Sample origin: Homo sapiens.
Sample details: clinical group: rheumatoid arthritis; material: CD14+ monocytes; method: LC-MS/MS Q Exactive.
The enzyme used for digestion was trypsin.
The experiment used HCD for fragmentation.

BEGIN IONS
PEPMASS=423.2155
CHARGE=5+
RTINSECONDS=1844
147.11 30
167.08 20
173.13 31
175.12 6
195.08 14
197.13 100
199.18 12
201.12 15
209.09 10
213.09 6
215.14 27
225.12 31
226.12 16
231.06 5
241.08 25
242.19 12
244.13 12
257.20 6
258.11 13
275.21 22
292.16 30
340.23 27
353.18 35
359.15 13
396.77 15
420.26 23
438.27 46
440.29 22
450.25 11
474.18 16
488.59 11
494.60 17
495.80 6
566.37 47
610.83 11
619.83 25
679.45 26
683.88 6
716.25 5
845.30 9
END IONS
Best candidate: ELQEMDKDDESLIKYKK
Match probability: 0.99
Lower-ranked matches: n/a
Modifications: none; Elemental formula: C91H150N22O33S; Mass error: -2.1 ppm; Matched intensity: 70%; Protein match: Rho GDP-dissociation inhibitor 2 (ARHGDIB, P52566); Location: 34-50; Protein's organism: Homo sapiens; Observed mass: 2111.041 Da
Fragment assignments:
ion	m/z
y1	147.11
int. SL-CO	173.13
int. SL	201.12
a2	215.14
b2-H2O	225.12
int. DD	231.06
int. IK	242.19
int. DK	244.13
y2-H2O	257.20
int. QE	258.11
y2	275.21
int. KY	292.16
y5++	340.23
b3-H2O	353.18
int. DKD	359.15
y6++	396.77
y3-H2O	420.26
y3	438.27
y7++	440.29
int. DKDD	474.18
y12+++	494.60
y8-H2O++	495.80
y4	566.37
y10-H2O++	610.83
y10++	619.83
y5	679.45
y11++	683.88